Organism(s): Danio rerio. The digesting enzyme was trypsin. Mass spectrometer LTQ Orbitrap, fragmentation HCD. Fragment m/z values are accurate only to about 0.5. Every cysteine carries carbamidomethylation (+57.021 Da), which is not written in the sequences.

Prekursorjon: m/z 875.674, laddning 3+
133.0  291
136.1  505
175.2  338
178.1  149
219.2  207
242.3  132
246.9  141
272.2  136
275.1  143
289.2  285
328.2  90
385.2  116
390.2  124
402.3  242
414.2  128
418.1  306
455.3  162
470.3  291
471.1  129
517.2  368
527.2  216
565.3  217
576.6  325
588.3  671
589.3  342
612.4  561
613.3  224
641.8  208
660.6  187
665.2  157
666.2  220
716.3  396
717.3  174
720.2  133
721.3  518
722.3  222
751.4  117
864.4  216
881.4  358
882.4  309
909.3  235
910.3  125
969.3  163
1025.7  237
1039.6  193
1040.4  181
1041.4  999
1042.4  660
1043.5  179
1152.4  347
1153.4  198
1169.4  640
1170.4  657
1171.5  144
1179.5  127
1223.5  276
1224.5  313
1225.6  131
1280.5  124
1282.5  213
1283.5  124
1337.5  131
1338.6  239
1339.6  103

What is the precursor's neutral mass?
Multiplying (m/z − 1.00728) by 3 gives a neutral mass of 2624.000 Da.

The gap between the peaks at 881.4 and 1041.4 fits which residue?
The gap equals 160.0 and corresponds to cysteine (C) with carbamidomethylation, which has a residue mass of 160.0.

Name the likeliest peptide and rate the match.
CQEFTNECCNIQCCGFDNIR - very strong, 99%

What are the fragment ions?
a1 (133.0), y1 (175.2), b2 (289.2), a3 (390.2), y3 (402.3), b3 (418.1), b7++ (455.3), y4 (517.2), b4 (565.3), y10++ (641.8), b5 (666.2), y6 (721.3), y6 iso1 (722.3), y7 (881.4), b7 (909.3), b7 iso1 (910.3), y8 (1041.4), y8 iso1 (1042.4), y9-NH3 (1152.4), y9-NH3 iso1 (1153.4), y9 (1169.4), y10 (1282.5), y10 iso1 (1283.5)

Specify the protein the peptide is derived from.
Crystallin, beta A1, like 1 (cryba1l1, A0A8M1N5I8), residues 38 to 57.

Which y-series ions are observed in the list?
y1, y3, y4, y6, y7, y8, y9 and y10.

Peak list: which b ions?
b2, b3, b4, b5 and b7.